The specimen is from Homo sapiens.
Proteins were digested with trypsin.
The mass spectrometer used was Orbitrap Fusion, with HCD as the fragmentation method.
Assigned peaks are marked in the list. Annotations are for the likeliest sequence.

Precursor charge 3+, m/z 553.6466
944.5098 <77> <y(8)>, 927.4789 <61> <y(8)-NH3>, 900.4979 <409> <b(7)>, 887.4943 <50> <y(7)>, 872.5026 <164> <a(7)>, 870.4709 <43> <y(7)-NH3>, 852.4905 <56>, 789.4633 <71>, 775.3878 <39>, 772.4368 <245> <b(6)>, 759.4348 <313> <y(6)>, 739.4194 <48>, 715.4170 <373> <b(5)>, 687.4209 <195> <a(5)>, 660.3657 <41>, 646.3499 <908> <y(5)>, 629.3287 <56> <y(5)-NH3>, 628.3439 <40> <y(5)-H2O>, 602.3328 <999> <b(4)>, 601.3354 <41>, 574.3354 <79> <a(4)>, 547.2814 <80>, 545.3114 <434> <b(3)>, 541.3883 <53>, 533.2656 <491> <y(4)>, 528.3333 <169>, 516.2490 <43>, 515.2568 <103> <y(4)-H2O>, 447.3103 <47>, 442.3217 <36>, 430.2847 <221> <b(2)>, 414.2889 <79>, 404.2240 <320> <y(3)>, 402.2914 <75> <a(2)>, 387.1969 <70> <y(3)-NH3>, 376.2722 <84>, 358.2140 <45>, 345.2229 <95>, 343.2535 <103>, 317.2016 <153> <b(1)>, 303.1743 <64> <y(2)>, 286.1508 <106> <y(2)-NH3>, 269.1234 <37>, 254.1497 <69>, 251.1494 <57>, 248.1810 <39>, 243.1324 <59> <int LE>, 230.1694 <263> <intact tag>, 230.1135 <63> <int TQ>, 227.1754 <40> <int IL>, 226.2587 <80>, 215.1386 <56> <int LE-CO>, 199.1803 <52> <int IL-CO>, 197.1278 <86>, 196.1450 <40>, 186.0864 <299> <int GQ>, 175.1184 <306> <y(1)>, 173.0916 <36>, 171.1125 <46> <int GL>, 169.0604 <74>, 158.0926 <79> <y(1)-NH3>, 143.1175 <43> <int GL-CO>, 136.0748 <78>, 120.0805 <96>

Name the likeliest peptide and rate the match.
- (+229.16)-SIN(+0.98)GLGQILETQR | secure, 99%